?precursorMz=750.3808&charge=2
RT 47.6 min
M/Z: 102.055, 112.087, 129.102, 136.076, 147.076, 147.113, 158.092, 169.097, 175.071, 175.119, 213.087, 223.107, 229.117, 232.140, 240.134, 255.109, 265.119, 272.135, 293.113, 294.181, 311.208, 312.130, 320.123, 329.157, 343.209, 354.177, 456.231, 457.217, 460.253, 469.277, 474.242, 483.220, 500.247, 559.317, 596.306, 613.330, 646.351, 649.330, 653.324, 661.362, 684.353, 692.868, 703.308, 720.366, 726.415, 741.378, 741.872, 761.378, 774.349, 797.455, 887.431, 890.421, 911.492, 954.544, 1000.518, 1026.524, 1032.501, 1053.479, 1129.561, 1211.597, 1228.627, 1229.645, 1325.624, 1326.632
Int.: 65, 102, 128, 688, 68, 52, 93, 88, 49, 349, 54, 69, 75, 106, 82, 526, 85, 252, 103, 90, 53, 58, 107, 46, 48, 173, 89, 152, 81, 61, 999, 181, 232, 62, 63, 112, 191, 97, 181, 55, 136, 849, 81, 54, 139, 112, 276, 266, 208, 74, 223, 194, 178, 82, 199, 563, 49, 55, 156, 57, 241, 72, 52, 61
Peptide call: DRVEIIANDQGNR (99%)
Modified residues: none
Elemental formula: C60H102N22O23
Calculated monoisotopic mass: 1498.7488 Da
Precursor error: -1.2 ppm
Observed mass: 1498.747 Da
Cleavage: one end was not made by the enzyme
Assignments: 175.12 y1; 474.24 y4; 703.31 y6; 774.35 y7; 887.43 y8; 1000.52 y9; 1129.56 y10; 1228.63 y11; 692.87 y12^2; 272.14 b2; 500.25 b4; 613.33 b5; 726.42 b6; 797.46 b7; 911.49 b8; 1026.52 b9; 1211.60 b11; 158.09 y1-NH3; 329.16 y3-NH3; 456.23 y4-H2O; 457.22 y4-NH3; 684.35 y12-NH3^2; 255.11 b2-NH3; 354.18 b3-NH3; 483.22 b4-NH3; 596.31 b5-NH3; 343.21 a3; 741.38 precursor-H2O^2; 741.87 precursor-NH3^2; 229.12 VE internal; 102.06 E immonium; 112.09 R-NH3 immonium

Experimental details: Material from Arabidopsis thaliana was analysed. Sample details: genotype: FER-GFP transgenic; treatment: FER-GFP pull-down. The digestion used trypsin. Mass spectrometer: Q Exactive Plus. Fragmentation method: HCD.